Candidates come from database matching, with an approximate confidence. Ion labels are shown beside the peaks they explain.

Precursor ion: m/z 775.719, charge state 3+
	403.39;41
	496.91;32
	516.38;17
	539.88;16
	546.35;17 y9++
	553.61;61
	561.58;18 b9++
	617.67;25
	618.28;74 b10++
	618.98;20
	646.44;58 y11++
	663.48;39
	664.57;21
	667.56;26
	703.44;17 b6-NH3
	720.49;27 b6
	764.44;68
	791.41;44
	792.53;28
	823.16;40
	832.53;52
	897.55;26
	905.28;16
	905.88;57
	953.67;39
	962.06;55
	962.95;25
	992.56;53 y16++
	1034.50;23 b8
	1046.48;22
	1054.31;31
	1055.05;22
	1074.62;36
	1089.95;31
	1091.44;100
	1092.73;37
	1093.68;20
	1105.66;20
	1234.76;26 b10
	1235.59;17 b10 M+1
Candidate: (cam)-QVGFC(cam)AQWSLDNLFLKEGR, probability 35%
Observed mass: 2324.135 Da

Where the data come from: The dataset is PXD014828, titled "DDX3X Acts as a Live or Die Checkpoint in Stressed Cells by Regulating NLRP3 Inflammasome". Material from Mus musculus was analysed. Recorded for this sample: material: bone marrow-derived macrophages; extract: antibody immunoprecipitate, in-gel trypsin/LysC digest. Digestion enzyme: trypsin. Instrument for these spectra: Q Exactive. Fragments were measured at unit resolution, so match them within 0.5 m/z.